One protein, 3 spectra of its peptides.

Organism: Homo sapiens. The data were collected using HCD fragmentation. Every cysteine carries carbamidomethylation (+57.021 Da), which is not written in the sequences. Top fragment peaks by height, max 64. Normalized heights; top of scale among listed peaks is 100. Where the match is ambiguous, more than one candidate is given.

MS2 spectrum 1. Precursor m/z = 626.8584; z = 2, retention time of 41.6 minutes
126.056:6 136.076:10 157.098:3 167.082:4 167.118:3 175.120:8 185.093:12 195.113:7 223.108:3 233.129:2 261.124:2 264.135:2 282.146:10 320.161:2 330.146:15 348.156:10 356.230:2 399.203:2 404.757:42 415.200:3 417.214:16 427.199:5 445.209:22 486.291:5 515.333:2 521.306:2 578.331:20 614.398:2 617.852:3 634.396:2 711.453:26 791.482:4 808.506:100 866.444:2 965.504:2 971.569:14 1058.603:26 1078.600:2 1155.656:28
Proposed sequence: PPSYPPVQVIR
Assignment confidence: 0.99
Explained peaks:
136.076	imm. Y
157.098	int PS-CO
167.082	int PS-H2O
167.118	a2
175.120	y1
185.093	int PS
195.113	b2
233.129	int YP-CO
261.124	int YP
264.135	b3-H2O
282.146	b3
330.146	int PSY-H2O
348.156	int PSY
356.230	y6 2+
404.757	y7 2+
417.214	a4
427.199	b4-H2O
445.209	b4
486.291	y8 2+
515.333	y4
521.306	int PPVQV
578.331	y10 2+
614.398	y5
617.852	prec-H2O 2+
634.396	int PPVQVI
711.453	y6
791.482	y7-NH3
808.506	y7
866.444	b8
965.504	b9
971.569	y8
1058.603	y9
1078.600	b10
1155.656	y10

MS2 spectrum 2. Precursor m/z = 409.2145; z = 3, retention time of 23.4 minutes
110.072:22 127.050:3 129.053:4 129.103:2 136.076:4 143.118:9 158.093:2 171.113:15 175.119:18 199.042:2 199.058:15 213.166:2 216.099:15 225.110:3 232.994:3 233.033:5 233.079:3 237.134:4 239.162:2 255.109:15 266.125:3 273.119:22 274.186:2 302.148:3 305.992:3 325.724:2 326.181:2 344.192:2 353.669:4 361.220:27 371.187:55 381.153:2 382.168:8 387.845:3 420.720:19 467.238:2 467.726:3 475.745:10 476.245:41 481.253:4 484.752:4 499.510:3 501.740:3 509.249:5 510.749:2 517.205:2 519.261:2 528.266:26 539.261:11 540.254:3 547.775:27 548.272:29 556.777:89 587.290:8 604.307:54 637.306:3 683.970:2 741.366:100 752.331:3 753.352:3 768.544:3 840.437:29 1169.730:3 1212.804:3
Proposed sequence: LGSQVHQDSVR
Assignment confidence: 0.99
Explained peaks:
110.072	imm. H
143.118	a2
158.093	y1-NH3
171.113	b2
175.119	y1
216.099	int SQ
237.134	int VH
255.109	int GSQ-H2O
266.125	int HQ
273.119	int GSQ
274.186	y2
344.192	y3-NH3
361.220	y3
371.187	y6 2+
381.153	int HQD
420.720	y7 2+
467.726	b9-H2O 2+
475.745	y8-H2O 2+
476.245	y4
484.752	y8 2+
519.261	y9-H2O 2+
528.266	y9 2+
547.775	y10-H2O 2+
548.272	y10-H2O 2+ 13C
556.777	y10 2+
604.307	y5
741.366	y6
840.437	y7

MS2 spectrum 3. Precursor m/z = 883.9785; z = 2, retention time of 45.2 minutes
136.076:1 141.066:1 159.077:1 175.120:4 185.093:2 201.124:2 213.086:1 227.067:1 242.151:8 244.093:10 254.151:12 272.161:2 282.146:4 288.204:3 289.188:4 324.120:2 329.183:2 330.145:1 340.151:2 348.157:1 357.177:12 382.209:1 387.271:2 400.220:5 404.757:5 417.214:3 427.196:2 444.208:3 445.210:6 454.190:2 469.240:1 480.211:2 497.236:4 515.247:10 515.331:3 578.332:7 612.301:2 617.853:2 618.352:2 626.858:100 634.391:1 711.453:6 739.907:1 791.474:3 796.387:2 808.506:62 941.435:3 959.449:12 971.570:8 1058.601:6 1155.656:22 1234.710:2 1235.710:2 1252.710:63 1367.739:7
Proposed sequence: ASLQDPPSYPPVQVIR
Assignment confidence: 0.99
Explained peaks:
136.076	imm. Y
141.066	b2-H2O
159.077	b2
175.120	y1
185.093	int PS
201.124	int SL
213.086	int DP
242.151	int LQ
244.093	int QD
254.151	b3-H2O
272.161	b3
282.146	int PPS
288.204	y2
329.183	int SLQ
330.145	int PSY-H2O
348.157	int PSY
357.177	int LQD
382.209	b4-H2O
387.271	y3
400.220	b4
444.208	int SLQD
445.210	int PPSY
497.236	b5-H2O
515.247	b5
515.331	y4
578.332	y10 2+
612.301	b6
617.853	y11-H2O 2+
618.352	y11-H2O 2+ 13C
626.858	y11 2+
634.391	int PPVQVI
711.453	y6
791.474	y7-NH3
796.387	b8
808.506	y7
941.435	b9-H2O
959.449	b9
971.570	y8
1058.601	y9
1155.656	y10
1252.710	y11
1367.739	y12

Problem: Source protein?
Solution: Transmembrane protein 44 (TMEM44, Q2T9K0).

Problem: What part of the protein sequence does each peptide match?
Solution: ASLQDPPSYPPVQVIR (405-420), PPSYPPVQVIR (410-420), LGSQVHQDSVR (457-467).

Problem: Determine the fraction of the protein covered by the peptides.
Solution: The coverage comes to 27 of 475 residues, or 6%.